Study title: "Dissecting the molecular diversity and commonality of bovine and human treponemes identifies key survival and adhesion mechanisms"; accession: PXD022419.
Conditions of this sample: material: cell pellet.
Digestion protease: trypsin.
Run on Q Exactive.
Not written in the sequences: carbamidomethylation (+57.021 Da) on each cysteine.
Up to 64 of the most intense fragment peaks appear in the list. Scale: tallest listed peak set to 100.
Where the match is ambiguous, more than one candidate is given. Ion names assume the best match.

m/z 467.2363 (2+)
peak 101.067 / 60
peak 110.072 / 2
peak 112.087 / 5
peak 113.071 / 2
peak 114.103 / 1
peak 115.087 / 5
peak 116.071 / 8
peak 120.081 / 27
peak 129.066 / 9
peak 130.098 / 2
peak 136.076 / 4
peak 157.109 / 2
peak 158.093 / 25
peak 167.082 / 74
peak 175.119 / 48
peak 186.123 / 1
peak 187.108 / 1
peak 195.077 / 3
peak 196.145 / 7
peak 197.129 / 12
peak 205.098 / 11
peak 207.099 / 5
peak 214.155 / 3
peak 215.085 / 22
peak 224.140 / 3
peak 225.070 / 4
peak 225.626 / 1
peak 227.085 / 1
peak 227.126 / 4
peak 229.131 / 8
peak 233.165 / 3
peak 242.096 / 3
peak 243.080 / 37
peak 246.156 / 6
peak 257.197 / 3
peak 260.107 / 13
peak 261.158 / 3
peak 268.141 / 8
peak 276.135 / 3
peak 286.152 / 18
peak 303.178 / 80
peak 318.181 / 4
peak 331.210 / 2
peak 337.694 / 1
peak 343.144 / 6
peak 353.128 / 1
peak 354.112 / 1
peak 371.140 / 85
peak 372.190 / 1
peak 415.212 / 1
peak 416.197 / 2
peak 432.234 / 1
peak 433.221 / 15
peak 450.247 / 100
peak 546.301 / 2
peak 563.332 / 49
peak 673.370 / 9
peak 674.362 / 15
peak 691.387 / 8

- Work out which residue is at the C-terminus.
  Arginine, written R.

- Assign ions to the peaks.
  175.119 y1 +R
246.156 y2 +A
303.178 y3 +G
450.247 y4 +F
225.626 y4++
563.332 y5 +L
691.387 y6 +Q
243.080 b2 +[Gln->pyro-Glu]-QM
371.140 b3 +Q
157.109 y1-H2O
158.093 y1-NH3
229.131 y2-NH3
286.152 y3-NH3
432.234 y4-H2O
433.221 y4-NH3
546.301 y5-NH3
674.362 y6-NH3
225.070 b2-H2O
353.128 b3-H2O
354.112 b3-NH3
215.085 a2
343.144 a3
129.066 internal GA
205.098 internal FG
233.165 internal LF-CO
260.107 internal MQ
261.158 internal LF
276.135 internal FGA
318.181 internal LFG
112.087 imm. R-NH3
120.081 imm. F

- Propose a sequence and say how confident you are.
  [Gln->pyro-Glu]-QMQLFGAR
Assignment confidence: near certain
Competing matches: nothing close